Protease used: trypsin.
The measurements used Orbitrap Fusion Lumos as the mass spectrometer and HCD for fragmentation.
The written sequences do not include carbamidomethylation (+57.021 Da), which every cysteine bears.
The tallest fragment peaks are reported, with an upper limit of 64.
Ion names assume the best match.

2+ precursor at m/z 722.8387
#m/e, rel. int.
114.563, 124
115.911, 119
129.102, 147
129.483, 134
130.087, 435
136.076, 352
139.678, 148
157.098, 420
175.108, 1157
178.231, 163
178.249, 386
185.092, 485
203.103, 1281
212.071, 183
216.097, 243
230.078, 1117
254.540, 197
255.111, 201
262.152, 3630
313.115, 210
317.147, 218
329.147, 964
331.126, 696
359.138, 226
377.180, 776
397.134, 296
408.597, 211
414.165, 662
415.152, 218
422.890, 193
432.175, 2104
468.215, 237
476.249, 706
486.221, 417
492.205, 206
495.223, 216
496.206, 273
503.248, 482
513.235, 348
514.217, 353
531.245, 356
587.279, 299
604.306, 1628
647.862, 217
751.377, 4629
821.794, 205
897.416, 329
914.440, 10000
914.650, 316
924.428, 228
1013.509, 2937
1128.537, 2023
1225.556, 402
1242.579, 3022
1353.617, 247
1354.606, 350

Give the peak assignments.
immonium Y 136.076, a2 175.108, b2-H2O 185.092, b2 203.103, int TN 216.097, int ND 230.078, y2 262.152, int TND-H2O 313.115, b3 317.147, int NDV 329.147, int TND 331.126, y3 377.180, b4-H2O 414.165, b4 432.175, y4 476.249, a5 503.248, b5-H2O 513.235, b5-NH3 514.217, b5 531.245, y5-NH3 587.279, y5 604.306, y6 751.377, y7-NH3 897.416, y7 914.440, y8 1013.509, y9 1128.537, y10-NH3 1225.556, y10 1242.579

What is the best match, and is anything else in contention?
TTNDVYFQVDSR
Reliability: near certain

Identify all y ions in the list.
y2, y3, y4, y5, y6, y7, y8, y9 and y10.

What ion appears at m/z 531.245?
mz=531.245; ion=b5; description=the first 5 residues (TTNDV), charge 1+